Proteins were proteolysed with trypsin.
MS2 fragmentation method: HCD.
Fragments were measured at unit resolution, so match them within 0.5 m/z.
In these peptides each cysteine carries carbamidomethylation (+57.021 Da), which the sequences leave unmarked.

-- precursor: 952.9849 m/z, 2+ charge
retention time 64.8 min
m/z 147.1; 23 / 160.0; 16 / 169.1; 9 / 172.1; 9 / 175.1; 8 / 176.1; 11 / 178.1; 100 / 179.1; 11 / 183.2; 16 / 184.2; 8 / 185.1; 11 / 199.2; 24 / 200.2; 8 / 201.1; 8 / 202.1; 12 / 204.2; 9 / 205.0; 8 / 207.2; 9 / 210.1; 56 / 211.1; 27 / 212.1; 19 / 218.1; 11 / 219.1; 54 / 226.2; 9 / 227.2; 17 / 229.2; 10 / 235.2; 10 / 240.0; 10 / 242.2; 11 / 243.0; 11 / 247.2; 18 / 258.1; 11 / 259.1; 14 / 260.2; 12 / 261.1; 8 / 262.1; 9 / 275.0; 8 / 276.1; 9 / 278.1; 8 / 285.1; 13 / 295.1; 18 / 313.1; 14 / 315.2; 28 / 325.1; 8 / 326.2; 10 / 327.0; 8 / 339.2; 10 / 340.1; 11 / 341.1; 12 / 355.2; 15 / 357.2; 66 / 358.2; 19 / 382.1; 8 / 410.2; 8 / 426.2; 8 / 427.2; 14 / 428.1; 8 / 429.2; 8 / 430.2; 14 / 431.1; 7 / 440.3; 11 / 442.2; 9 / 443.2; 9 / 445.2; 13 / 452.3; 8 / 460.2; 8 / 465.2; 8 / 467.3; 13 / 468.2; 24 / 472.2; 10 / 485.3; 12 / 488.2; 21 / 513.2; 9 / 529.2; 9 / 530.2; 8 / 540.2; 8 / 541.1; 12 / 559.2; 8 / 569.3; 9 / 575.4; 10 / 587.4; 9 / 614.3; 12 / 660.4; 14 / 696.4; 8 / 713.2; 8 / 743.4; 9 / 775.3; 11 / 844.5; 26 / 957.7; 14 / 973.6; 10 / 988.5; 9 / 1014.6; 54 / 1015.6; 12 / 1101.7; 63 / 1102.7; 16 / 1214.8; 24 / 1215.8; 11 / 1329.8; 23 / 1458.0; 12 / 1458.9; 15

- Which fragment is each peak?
  y1: 147.1
y3: 357.2
y4: 485.3
y5: 614.3
y6: 743.4
y7: 844.5
y8: 957.7
y9: 1014.6
y10: 1101.7
y11: 1214.8
y12: 1329.8
b2: 247.2
y2-H2O: 242.2
y4-H2O: 467.3
b2-H2O: 229.2
b4-H2O: 430.2
b5-NH3: 488.2
b6-NH3: 559.2
a2: 219.1
y3+i: 358.2
y9+i: 1015.6
y10+i: 1102.7
y11+i: 1215.8

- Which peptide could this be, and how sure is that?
  VFSNGADLSGITEEQPLK
Posterior probability: 99%

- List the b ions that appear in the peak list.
  b2.

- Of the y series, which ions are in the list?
  y1, y3, y4, y5, y6, y7, y8, y9, y10, y11 and y12.

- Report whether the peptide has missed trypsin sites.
  Count: 0.

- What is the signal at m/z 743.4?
  You are looking at y6 at m/z 743.4, which corresponds to the last 6 residues (EEQPLK), charge 1+.